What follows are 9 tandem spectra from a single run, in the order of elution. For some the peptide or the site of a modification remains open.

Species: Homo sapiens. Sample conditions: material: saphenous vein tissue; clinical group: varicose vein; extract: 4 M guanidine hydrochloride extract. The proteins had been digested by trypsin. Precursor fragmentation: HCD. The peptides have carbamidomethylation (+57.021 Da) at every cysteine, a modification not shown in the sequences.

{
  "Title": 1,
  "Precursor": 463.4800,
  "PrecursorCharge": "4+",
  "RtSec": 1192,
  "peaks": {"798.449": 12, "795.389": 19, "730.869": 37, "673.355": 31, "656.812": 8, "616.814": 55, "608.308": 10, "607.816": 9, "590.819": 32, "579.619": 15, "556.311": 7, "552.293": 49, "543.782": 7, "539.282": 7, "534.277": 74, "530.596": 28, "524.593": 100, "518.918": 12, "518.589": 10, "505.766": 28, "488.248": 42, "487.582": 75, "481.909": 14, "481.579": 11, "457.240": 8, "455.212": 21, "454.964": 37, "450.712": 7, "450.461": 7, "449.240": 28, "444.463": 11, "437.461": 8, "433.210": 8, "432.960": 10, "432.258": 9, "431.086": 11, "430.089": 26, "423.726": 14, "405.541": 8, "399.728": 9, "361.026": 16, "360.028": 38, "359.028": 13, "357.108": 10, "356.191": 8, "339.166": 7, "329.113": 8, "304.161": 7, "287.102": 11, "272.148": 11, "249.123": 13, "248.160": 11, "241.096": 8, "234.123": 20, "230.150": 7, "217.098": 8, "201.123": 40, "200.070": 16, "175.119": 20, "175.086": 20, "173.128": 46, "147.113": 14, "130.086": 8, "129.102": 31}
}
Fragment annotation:
y1+: 175.119
y2+: 304.161
y3+: 432.258
y6++: 423.726
y7++: 488.248
y8++: 552.293
y9++: 616.814
y10++: 673.355
y10+++: 449.240
y11++: 730.869
y11+++: 487.582
y12++: 795.389
y12+++: 530.596
y13+++: 579.619
y4-H2O++: 272.148
y8-NH3++: 543.782
a2+: 234.123
Ranking:
1) NFEDLEKEREEKER	99%
Molecular formula: C77H123N23O30
Matched intensity: 36%
From protein: Nexilin (NEXN, Q0ZGT2)

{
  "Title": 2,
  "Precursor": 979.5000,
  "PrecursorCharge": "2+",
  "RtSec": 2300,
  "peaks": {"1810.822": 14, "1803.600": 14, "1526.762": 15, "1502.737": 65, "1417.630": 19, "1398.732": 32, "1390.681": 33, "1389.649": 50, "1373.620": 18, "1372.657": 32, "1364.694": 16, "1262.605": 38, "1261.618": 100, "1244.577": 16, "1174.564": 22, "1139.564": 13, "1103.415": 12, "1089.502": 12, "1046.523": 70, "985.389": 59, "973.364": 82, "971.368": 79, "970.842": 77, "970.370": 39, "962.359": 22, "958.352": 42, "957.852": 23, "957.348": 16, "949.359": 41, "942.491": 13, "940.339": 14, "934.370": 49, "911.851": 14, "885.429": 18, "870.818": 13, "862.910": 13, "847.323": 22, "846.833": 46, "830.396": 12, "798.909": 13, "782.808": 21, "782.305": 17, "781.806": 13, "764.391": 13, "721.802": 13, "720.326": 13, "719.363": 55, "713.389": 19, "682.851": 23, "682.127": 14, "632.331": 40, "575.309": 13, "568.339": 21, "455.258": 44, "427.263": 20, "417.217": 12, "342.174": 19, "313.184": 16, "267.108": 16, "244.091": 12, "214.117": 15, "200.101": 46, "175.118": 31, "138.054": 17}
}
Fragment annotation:
y5+: 575.309
y6+: 632.331
y7+: 719.363
y10+: 1046.523
y11+: 1174.564
y12+: 1261.618
y13+: 1389.649
y14+: 1502.737
b3+: 214.117
b4+: 342.174
b5+: 455.258
b6+: 568.339
y8-NH3+: 830.396
y12-NH3+: 1244.577
y13-NH3+: 1372.657
b14-H2O+: 1364.694
a5+: 427.263
AQL internal: 313.184
Ranking:
1) AAAQLLQSQAQQSGAQQTK as its M+1 isotope	90%
Molecular formula: C80H137N27O30
Matched intensity: 34%
From protein: Septin-11 (SEPTIN11, Q9NVA2)

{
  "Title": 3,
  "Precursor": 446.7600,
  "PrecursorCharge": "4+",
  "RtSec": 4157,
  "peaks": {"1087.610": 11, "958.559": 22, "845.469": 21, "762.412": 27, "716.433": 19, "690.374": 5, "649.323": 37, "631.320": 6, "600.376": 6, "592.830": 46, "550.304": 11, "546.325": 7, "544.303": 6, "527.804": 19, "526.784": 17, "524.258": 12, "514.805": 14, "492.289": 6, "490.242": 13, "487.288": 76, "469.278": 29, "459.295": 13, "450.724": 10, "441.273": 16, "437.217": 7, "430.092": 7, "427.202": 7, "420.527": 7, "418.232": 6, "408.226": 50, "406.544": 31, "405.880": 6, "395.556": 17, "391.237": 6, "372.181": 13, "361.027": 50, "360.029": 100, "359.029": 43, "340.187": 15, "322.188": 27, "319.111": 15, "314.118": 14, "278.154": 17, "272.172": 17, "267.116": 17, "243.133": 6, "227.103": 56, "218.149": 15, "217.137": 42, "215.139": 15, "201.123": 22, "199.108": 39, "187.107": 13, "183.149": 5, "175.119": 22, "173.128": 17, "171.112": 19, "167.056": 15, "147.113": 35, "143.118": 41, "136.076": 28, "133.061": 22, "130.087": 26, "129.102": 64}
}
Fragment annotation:
y1+: 147.113
y2+: 218.149
y4+: 418.232
y5+: 546.325
y7+: 716.433
y8+: 845.469
y9+: 958.559
y10+: 1087.610
y10++: 544.303
y11++: 592.830
y11+++: 395.556
b5+: 487.288
b6+: 600.376
y1-H2O+: 129.102
y1-NH3+: 130.087
y2-NH3+: 201.123
b2-NH3+: 199.108
b5-H2O+: 469.278
a5+: 459.295
IPE internal: 340.187
Ranking:
1) KSATVIPEIEGIKAEAK	99%
Molecular formula: C79H138N20O26
Matched intensity: 35%
From protein: Versican core protein (VCAN, P13611)

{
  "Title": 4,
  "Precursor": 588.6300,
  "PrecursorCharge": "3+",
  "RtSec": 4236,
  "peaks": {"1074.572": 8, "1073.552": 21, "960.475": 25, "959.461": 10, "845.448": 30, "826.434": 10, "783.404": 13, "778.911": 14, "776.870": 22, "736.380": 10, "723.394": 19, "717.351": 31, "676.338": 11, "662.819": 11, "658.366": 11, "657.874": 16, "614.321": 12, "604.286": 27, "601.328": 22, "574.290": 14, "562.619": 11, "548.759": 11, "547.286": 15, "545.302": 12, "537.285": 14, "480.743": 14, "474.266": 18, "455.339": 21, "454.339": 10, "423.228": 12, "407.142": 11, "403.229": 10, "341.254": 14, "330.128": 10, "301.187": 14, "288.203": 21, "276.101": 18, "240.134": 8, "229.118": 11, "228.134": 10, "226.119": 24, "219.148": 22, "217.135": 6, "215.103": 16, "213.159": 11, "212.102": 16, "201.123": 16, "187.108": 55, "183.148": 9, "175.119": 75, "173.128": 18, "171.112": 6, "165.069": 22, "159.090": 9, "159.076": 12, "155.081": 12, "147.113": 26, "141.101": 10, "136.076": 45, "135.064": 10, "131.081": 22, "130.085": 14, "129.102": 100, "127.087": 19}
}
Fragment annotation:
y1+: 175.119
y3+: 403.229
y4+: 474.266
y6+: 717.351
y7+: 845.448
y7++: 423.228
y8+: 960.475
y8++: 480.743
y9+: 1073.552
y9++: 537.285
y10++: 601.328
y11++: 657.874
y12++: 723.394
y13-NH3++: 778.911
Ranking:
1) [+43.0058]-M[+15.9949]QMLKLDKENALDR	45%
2) [+43.0058]-M[+15.9949]QMLKLDKENAIDR	45%
3) [+43.0058]-MQM[+15.9949]LKLDKENALDR	5%

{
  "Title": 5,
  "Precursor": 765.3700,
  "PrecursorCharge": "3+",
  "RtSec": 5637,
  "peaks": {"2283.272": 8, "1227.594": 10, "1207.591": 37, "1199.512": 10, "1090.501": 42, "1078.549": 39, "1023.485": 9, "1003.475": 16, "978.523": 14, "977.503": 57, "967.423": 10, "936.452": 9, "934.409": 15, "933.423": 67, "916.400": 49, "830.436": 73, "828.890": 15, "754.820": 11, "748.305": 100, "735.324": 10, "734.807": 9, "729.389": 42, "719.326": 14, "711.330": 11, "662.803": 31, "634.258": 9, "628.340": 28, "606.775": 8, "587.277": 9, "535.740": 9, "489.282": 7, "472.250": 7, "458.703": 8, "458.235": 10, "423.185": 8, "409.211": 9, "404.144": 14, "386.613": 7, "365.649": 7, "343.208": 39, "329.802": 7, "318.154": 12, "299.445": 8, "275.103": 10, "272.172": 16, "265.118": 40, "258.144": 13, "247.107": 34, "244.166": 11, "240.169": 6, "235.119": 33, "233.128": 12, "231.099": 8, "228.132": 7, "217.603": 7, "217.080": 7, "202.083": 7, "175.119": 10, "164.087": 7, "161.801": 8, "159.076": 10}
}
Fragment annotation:
y1+: 175.119
y2+: 272.172
y3+: 343.208
y4+: 458.235
y6+: 628.340
y7+: 729.389
y8+: 830.436
y9+: 977.503
y10+: 1078.549
y11+: 1207.591
b6+: 634.258
b7+: 748.305
b8++: 423.185
b9+: 916.400
b9++: 458.703
b7-H2O++: 365.649
b10-NH3++: 535.740
b11-NH3+: 1199.512
TG internal: 159.076
SN internal: 202.083
ET internal: 231.099
Ranking:
1) RGDMSSNPAK[+43.0058]ETFTTGLDAPR	99%
Molecular formula: C94H152N30O35S
Matched intensity: 50%
From protein: Tenascin (TNC, P24821)

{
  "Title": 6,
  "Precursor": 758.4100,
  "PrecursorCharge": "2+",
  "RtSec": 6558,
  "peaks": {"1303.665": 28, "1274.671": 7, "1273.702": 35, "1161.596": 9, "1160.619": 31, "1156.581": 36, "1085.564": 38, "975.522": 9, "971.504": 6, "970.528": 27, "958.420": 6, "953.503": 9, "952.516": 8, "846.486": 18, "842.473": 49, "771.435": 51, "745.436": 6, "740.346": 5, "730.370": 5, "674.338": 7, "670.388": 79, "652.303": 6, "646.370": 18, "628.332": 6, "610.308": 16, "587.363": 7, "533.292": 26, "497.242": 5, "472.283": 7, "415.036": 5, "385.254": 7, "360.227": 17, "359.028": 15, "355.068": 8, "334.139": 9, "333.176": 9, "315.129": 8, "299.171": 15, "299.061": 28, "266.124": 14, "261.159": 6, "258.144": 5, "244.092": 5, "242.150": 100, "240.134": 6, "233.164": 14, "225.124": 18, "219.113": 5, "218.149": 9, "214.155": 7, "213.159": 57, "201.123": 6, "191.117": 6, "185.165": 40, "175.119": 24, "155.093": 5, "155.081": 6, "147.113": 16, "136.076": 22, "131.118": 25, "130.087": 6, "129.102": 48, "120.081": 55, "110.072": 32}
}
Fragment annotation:
y1+: 147.113
y2+: 218.149
y3+: 333.176
y5+: 533.292
y6+: 646.370
y7+: 745.436
y8+: 846.486
y9+: 975.522
y11+: 1160.619
y12+: 1273.702
b2+: 242.150
y1-H2O+: 129.102
y1-NH3+: 130.087
y2-NH3+: 201.123
y10-H2O+: 1085.564
b2-NH3+: 225.124
a2+: 214.155
QIG internal: 299.171
GQE internal: 315.129
Ranking:
1) IQIGQETVITVDAK as its M+1 isotope	60%
2) IQIGQ[+0.9840]ETVITVDAK	30%
From protein: Filamin-C (FLNC, Q14315)

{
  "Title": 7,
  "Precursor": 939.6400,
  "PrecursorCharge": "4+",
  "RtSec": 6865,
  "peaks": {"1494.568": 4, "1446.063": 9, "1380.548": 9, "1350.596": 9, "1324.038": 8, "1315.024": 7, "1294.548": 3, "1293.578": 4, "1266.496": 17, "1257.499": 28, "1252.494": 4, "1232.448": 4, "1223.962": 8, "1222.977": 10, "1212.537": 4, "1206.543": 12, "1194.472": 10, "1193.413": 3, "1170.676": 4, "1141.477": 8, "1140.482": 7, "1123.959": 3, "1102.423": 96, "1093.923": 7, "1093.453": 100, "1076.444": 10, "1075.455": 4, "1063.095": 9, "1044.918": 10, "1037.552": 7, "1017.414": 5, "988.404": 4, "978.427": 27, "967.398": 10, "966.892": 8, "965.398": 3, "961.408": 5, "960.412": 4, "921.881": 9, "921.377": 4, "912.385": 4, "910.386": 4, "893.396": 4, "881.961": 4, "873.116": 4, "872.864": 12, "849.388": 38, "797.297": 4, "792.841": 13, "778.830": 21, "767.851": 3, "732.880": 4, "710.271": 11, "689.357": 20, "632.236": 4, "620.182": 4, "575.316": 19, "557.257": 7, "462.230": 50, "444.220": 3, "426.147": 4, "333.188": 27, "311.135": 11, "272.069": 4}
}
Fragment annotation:
y3+: 333.188
y4+: 462.230
y5+: 575.316
y6+: 689.357
y7+: 849.388
y8+: 978.427
y9+: 1093.453
y10+: 1206.543
y11+: 1293.578
y12+: 1350.596
y14++: 767.851
y4-H2O+: 444.220
y8-H2O+: 960.412
y8-NH3+: 961.408
y9-H2O+: 1075.455
y9-NH3+: 1076.444
b2-NH3+: 272.069
b4-NH3+: 426.147
b6-NH3+: 710.271
b7-NH3+: 797.297
b8-NH3+: 910.386
b10-NH3+: 1140.482
b14-NH3++: 792.841
b16-NH3++: 921.377
b18-NH3++: 1044.918
b19-NH3++: 1102.423
b21-NH3++: 1194.472
b22-NH3++: 1222.977
b23-NH3++: 1266.496
b25-NH3++: 1380.548
PSGSID internal: 557.257
PCSCD internal: 620.182
b16-NH3++ M+1: 921.881
b10-NH3+ M+1: 1141.477
Ranking:
1) CQPGFHSLTEAGCRPCSCDPSGSIDECNIETGR as its M+1 isotope	70%
2) CQ[+0.9840]PGFHSLTEAGCRPCSCDPSGSIDECNIETGR	15%
The extra dalton could be deamidation or an isotope peak.
From protein: Laminin subunit gamma-1 (LAMC1, P11047)

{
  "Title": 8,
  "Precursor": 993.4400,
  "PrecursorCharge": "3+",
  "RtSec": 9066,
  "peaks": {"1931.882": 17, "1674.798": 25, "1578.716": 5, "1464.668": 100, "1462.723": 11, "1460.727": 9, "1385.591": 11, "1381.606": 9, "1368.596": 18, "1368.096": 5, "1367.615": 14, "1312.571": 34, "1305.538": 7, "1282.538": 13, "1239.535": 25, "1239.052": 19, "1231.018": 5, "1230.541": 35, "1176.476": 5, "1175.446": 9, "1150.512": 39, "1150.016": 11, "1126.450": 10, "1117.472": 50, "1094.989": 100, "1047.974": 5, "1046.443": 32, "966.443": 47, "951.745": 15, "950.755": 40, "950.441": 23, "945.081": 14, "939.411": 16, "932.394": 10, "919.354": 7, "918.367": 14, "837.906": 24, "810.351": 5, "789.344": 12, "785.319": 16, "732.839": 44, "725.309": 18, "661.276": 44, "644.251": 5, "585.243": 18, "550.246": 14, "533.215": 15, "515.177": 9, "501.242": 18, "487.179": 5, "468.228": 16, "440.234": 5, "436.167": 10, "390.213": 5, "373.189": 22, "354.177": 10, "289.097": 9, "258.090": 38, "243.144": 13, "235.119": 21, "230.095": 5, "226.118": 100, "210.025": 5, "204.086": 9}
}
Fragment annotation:
y4+: 585.243
y6+: 785.319
y7+: 932.394
y8+: 1046.443
y9+: 1117.472
y10+: 1230.541
y11+: 1367.615
y12+: 1464.668
y12++: 732.839
y14+: 1674.798
y14++: 837.906
y18++: 1094.989
y20++: 1239.052
y21++: 1312.571
b3+: 226.118
b4+: 354.177
b5+: 501.242
b6+: 661.276
b7+: 789.344
b17+: 1931.882
b17++: 966.443
y19-H2O++: 1150.016
y19-NH3++: 1150.512
y22-NH3++: 1368.096
b6-NH3+: 644.251
b10-NH3+: 1126.450
PC-CO internal: 230.095
PH internal: 235.119
PC internal: 258.090
CQ internal: 289.097
PQF internal: 373.189
QFC internal: 436.167
PCPL internal: 468.228
PCPC internal: 515.177
PQFC internal: 533.215
PCPCPL internal: 725.309
y22-NH3++ M+1: 1368.596
Ranking:
1) GAPQFCQPCPCPLPHLANFAESCYR as its M+1 isotope	90%
Molecular formula: C129H189N37O37S4
Matched intensity: 77%
From protein: Laminin subunit alpha-4 (LAMA4, Q16363)

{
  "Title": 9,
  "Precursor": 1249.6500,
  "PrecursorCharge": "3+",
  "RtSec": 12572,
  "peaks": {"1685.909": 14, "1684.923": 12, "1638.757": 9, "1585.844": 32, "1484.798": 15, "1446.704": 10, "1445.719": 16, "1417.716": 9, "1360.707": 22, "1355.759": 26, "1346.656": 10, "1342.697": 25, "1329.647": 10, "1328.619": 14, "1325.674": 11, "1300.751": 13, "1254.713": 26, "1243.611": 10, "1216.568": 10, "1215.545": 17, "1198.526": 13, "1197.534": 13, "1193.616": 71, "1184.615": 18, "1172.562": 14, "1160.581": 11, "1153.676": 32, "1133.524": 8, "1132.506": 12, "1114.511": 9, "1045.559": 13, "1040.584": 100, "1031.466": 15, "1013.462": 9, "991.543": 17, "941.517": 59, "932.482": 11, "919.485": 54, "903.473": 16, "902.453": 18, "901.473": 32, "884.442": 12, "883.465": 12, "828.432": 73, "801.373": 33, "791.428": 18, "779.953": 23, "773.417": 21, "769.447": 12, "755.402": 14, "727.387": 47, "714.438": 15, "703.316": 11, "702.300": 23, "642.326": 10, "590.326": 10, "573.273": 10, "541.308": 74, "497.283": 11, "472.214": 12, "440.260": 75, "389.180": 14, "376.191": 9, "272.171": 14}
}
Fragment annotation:
y2+: 272.171
y4+: 440.260
y5+: 541.308
y6+: 727.387
y7+: 828.432
y8+: 941.517
y9+: 1040.584
y10+: 1153.676
y11+: 1254.713
y12+: 1355.759
y13+: 1484.798
y14+: 1585.844
y15+: 1684.923
y21++: 1193.616
b8+: 791.428
b9+: 919.485
b12+: 1160.581
b14+: 1360.707
y21-H2O++: 1184.615
b8-H2O+: 773.417
b9-H2O+: 901.473
b9-NH3+: 902.453
b14-H2O+: 1342.697
TWT internal: 389.180
PPYN internal: 472.214
Ranking:
1) ATGVFTTLQPGSSIPPYNTEVTETTIVITWTPAPR as its M+1 isotope	90%
Molecular formula: C170H265N41O54
Matched intensity: 64%
From protein: Fibronectin (FN1, P02751)